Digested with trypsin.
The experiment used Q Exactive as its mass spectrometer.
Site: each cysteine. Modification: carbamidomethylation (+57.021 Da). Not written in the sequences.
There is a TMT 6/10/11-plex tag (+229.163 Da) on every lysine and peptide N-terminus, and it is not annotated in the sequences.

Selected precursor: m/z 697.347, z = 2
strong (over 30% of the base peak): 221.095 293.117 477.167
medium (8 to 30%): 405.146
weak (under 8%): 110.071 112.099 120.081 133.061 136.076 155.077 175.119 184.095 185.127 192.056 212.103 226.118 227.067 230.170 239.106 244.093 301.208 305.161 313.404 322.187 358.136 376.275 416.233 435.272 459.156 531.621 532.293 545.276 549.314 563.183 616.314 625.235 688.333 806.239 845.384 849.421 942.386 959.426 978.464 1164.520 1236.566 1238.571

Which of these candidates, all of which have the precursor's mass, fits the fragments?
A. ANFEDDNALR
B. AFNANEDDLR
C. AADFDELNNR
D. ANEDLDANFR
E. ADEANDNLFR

E. Per candidate, the matched b and y ions number 2 for A, 2 for B, 2 for C, 3 for D and 12 for E.

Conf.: almost certain
Assignments:
m/z 120.081: imm(F)
m/z 175.119: y1+
m/z 230.170: cleaved tag
m/z 301.208: b1+
m/z 305.161: y2-NH3+
m/z 322.187: y2+
m/z 416.233: b2+
m/z 435.272: y3+
m/z 532.293: y4-NH3+
m/z 545.276: b3+
m/z 549.314: y4+
m/z 616.314: b4+
m/z 845.384: b6+
m/z 849.421: y7+
m/z 959.426: b7+
m/z 978.464: y8+